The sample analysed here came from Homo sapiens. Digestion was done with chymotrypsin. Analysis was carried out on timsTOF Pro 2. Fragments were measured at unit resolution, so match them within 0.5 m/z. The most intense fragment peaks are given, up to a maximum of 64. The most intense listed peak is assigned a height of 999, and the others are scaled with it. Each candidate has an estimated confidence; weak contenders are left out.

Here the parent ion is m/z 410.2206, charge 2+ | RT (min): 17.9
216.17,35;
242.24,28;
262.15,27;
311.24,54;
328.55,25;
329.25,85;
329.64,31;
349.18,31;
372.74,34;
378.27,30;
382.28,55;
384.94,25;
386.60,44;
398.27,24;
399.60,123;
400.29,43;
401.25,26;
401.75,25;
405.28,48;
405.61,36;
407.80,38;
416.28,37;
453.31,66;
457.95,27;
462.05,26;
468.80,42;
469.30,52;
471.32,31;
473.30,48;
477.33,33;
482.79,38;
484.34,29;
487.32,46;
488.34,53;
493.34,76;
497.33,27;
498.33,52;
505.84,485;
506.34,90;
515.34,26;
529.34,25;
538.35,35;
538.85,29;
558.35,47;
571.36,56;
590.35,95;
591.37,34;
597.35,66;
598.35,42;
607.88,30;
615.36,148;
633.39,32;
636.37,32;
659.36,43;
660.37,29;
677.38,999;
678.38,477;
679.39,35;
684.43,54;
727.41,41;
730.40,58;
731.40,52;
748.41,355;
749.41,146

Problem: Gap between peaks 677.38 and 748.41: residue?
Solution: Subtraction gives 71.03, which matches the residue mass of alanine (A) (71.04).

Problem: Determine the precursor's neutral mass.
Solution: 818.427 Da [(m/z − 1.00728) × 2].

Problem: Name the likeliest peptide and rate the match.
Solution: AASKISGW, 0.99

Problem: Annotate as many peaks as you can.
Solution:
* 262.15 = y2
* 349.18 = y3
* 590.35 = y5
* 677.38 = y6
* 748.41 = y7
* 471.32 = b5
* 558.35 = b6
* 615.36 = b7
* 659.36 = y6-H2O
* 730.40 = y7-H2O
* 453.31 = b5-H2O
* 597.35 = b7-H2O
* 591.37 = y5 13C
* 678.38 = y6 13C
* 749.41 = y7 13C

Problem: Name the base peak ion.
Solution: That's y6 at m/z 677.38, in other words the last 6 residues (SKISGW), charge 1+.